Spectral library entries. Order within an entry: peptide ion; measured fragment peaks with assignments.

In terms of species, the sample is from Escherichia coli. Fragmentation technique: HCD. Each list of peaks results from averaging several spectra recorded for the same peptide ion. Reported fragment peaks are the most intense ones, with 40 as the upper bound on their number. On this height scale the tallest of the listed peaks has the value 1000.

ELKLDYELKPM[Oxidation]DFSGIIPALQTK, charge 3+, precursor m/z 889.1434
185.129 110 [int AL]; 197.129 145; 215.139 323 [a2]; 228.135 160; 242.151 157 [int LQ];
243.134 117 [b2]; 248.161 211 [y2]; 341.220 136; 358.211 133 [y3-H2O]; 376.220 112 [y3];
408.140 159 [int DYE]; 410.241 151 [int PALQ]; 466.304 194 [b4-H2O]; 484.314 177 [b4]; 581.329 146 [b5-H2O];
597.328 113; 657.394 1000 [y6]; 767.404 243 [y14++]; 770.485 208 [y7]; 808.435 152 [y21+++];
831.444 127 [y15++]; 870.442 148; 871.447 179; 883.145 199 [precursor-H2O+++]; 883.468 319 [precursor-NH3+++];
926.472 159; 940.589 146 [y9]; 1027.617 185 [y10]; 1034.040 110 [y18++]; 1082.563 374 [y19-H2O++];
1091.560 219 [y19++]; 1095.583 156; 1116.594 117; 1124.575 159; 1140.614 255;
1148.105 153 [y20++]; 1181.630 377; 1280.672 206; 1469.792 128 [y14-CH4SO]; 1533.799 201 [y14]
Confidence in the match: 99%

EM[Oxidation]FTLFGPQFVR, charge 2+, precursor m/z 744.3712
101.071 193 [imm(Q)]; 102.055 185 [a1]; 110.071 210; 120.081 775 [imm(F)]; 129.102 294;
136.076 282; 143.118 151; 147.113 172; 167.082 255; 171.113 167;
175.119 666 [y1]; 185.092 202; 187.144 321 [int TL-CO]; 195.076 310; 196.061 563;
201.124 134; 213.087 273 [b2-CH4SO]; 215.139 158 [int TL]; 221.128 151 [int FT-CO]; 226.119 178 [int PQ];
231.113 195 [int FT-H2O]; 242.150 132; 244.166 142; 249.124 194 [int FT]; 259.075 714 [b2-H2O];
277.085 423 [b2]; 283.141 130 [int GPQ]; 314.150 127; 378.148 127; 406.143 171 [b3-H2O];
489.180 371; 507.191 227 [b4-H2O]; 599.352 466; 646.368 251 [y5]; 686.364 137 [y6-NH3];
703.388 884 [y6]; 850.458 1000 [y7]; 963.544 479 [y8]; 1064.589 381 [y9]; 1211.658 404 [y10]
Confidence in the match: 99%